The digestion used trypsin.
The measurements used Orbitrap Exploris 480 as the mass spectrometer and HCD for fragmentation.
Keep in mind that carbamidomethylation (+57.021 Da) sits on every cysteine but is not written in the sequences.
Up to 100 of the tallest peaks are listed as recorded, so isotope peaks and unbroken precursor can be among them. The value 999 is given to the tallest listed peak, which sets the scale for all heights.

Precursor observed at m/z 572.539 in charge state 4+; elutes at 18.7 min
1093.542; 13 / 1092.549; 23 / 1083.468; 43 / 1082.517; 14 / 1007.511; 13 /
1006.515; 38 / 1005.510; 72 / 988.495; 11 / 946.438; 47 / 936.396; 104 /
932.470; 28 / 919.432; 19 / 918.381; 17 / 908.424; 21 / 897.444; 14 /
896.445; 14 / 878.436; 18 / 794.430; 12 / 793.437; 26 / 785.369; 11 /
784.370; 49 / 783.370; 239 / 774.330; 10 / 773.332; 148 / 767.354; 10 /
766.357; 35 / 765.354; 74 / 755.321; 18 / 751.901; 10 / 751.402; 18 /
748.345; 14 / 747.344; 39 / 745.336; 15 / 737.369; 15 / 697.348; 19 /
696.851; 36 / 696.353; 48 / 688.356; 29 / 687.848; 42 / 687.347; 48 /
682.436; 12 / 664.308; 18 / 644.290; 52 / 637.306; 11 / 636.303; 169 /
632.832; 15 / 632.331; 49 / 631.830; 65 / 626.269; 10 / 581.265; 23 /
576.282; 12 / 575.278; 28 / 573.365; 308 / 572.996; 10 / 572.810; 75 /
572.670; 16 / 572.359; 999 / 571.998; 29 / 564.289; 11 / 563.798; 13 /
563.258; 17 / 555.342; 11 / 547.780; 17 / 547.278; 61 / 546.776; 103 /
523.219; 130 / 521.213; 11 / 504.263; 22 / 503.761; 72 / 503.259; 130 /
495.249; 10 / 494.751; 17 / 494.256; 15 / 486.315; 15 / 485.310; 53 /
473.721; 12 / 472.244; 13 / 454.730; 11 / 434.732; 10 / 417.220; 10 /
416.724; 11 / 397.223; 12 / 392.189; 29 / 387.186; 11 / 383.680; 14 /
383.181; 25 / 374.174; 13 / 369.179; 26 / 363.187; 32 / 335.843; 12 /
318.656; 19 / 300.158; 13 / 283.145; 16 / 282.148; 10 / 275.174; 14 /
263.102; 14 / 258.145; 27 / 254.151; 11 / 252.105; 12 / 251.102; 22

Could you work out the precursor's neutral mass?
Take the m/z, subtract 1.00728, multiply what remains by 4, and you get 2286.127 Da.

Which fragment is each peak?
y2+ = 275.17, y4+ = 485.31, y7+ = 793.44, y7++ = 397.22, y8++ = 454.73, y9+ = 1005.51, y9++ = 503.26, y9+++ = 335.84, y10+ = 1092.55, y10++ = 546.78, y12++ = 631.83, y13++ = 696.35, b6+ = 581.27, b8+ = 783.37, b8++ = 392.19, b9+ = 896.45, b11+ = 1082.52, y2-NH3+ = 258.15, y9-NH3+ = 988.50, y9-H2O++ = 494.26, y9-NH3++ = 494.75, y13-H2O++ = 687.35, b6-H2O+ = 563.26, b7-H2O+ = 664.31, b8-H2O+ = 765.35, b8-H2O++ = 383.18, b9-H2O+ = 878.44, internal-IEG-H2O = 282.15, internal-IEG = 300.16, internal-EGLS = 387.19, internal-PDGNH = 521.21, b8-H2O++ isotope = 383.68, y4+ isotope = 486.32, y9-NH3++ isotope = 495.25, y9++ isotope = 503.76, y9++ 2nd isotope = 504.26, y10++ isotope = 547.28, y10++ 2nd isotope = 547.78, y12++ isotope = 632.33, y12++ 2nd isotope = 632.83, y13-H2O++ isotope = 687.85, y13-H2O++ 2nd isotope = 688.36, y13++ isotope = 696.85, y13++ 2nd isotope = 697.35, b8-H2O+ isotope = 766.36, b8-H2O+ 2nd isotope = 767.35, b8+ isotope = 784.37, b8+ 2nd isotope = 785.37, b9+ isotope = 897.44, y9+ isotope = 1006.52, y9+ 2nd isotope = 1007.51

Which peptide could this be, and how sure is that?
AEGHSVTTIEGLSPDGNHPLQK
How sure: confident

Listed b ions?
b6, b8, b9 and b11.

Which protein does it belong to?
(2Fe-2S)-binding protein (BHS09_23925, A0AAE6G7Q8), residues 66 to 87 (not unique: other genes encoding it, 1).

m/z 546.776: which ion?
The peak at m/z 546.776 is assigned to y10++, which represents the last 10 residues (SPDGNHPLQK), charge 2+.

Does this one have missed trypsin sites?
Count: 0.